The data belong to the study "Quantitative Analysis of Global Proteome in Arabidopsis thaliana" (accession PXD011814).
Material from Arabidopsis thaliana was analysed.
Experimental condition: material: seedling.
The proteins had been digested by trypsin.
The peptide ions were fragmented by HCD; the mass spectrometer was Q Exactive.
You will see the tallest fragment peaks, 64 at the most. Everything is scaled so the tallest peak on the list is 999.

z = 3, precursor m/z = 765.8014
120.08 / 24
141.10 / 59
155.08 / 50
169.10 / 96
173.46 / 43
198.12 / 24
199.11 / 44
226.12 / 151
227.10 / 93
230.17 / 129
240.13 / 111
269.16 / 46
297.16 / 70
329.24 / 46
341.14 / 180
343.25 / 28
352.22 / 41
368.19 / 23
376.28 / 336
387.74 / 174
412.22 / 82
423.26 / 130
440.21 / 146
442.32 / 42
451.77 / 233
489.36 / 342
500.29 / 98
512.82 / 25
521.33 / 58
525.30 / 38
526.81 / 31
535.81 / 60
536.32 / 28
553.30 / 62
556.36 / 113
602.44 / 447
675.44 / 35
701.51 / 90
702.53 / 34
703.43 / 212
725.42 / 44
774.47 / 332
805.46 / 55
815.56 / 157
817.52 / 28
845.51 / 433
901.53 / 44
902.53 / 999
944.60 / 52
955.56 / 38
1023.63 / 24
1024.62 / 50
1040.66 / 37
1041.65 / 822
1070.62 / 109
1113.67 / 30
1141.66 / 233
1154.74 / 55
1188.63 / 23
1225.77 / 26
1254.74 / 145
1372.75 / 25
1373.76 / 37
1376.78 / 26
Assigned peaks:
y1 +K[TMT6plex]	376.28
y2 +L	489.36
y3 +L	602.44
y4 +V	701.51
y5 +N	815.56
y6 +E	944.60
y7 +P	1041.65
y7²⁺	521.33
y8 +L	1154.74
y9 +A	1225.77
b1 +[TMT6plex]-V	329.24
b2 +I	442.32
b3 +N	556.36
b4 +F	703.43
b5 +A	774.47
b6 +A	845.51
b7 +G	902.53
b9 +PA	1070.62
b10 +A	1141.66
b11 +L	1254.74
y7-H2O	1023.63
y7-NH3	1024.62
y7-NH3²⁺	512.82
a4	675.44
a6	817.52
a10	1113.67
int(PA-CO)	141.10
int(GP)	155.08
int(PA)	169.10
int(PE-CO)	199.11
int(AGP)	226.12
int(PE)	227.10
int(PAA)	240.13
int(AAGP)	297.16
int(PEN)	341.14
int(PENV)	440.21
int(PENVL)	553.30
immonium F	120.08
whole tag	230.17
Candidates:
* [TMT6plex]-VINFAAGPAALPENVLLK[TMT6plex], 0.99
Formula: C102[13C]8H181N23[15N]2O27 | Calculated monoisotopic mass: 2294.3768 Da | Error: +2.4 ppm | Explained intensity: 82% | Neutral mass: 2294.382 Da | Stretches of unproven order: P8-A9